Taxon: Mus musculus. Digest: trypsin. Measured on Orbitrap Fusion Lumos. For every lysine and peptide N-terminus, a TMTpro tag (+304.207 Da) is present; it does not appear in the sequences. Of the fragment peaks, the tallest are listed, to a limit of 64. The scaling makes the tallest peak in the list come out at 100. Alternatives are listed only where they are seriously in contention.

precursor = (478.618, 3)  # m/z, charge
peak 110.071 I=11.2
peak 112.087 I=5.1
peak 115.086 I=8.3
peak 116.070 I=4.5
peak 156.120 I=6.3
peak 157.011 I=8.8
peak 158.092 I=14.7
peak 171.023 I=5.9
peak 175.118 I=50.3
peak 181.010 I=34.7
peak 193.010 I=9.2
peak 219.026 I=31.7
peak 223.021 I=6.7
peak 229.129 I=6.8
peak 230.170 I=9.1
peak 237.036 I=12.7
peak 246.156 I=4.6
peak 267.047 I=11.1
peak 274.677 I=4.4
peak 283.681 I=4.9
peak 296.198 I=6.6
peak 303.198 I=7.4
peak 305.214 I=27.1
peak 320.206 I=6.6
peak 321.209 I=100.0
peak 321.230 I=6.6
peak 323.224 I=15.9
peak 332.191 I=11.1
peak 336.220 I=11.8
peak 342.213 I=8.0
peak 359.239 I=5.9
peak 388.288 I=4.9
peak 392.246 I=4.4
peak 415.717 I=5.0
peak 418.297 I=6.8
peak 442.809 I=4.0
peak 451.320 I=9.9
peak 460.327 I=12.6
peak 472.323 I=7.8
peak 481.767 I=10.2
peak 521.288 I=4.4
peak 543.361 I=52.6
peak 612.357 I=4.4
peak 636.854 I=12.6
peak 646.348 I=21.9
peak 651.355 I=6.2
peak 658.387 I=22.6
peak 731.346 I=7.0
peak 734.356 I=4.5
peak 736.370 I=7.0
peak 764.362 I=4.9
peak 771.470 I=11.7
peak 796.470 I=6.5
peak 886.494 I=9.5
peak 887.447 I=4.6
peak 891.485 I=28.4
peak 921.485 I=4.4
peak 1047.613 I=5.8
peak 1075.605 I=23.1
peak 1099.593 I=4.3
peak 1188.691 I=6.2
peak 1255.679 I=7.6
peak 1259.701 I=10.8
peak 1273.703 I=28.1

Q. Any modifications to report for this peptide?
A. No, none to report.

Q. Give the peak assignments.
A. 175.118 [y1 +R], 246.156 [y2 +A], 359.239 [y3 +L], 472.323 [y4 +L], 543.361 [y5 +A], 658.387 [y6 +D], 771.470 [y7 +I], 886.494 [y8 +D], 392.246 [b1 +S], 274.677 [b2++ +R], 332.191 [b3++ +D], 891.485 [b5 +ID], 481.767 [b6++ +A], 1075.605 [b7 +L], 1188.691 [b8 +L], 158.092 [y1-NH3], 229.129 [y2-NH3], 342.213 [y3-NH3], 646.348 [b3-NH3], 1047.613 [a7], 112.087 [imm(R-NH3)], 305.214 [whole tag]

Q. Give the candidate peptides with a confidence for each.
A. SRDIDALLAR [99%]

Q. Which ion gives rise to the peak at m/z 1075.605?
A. The peak at m/z 1075.605 is assigned to b7, which represents the first 7 residues (SRDIDAL), charge 1+.

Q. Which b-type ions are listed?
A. b1, b2, b3, b5, b6, b7 and b8.

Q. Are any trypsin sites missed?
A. 1 found, after R2.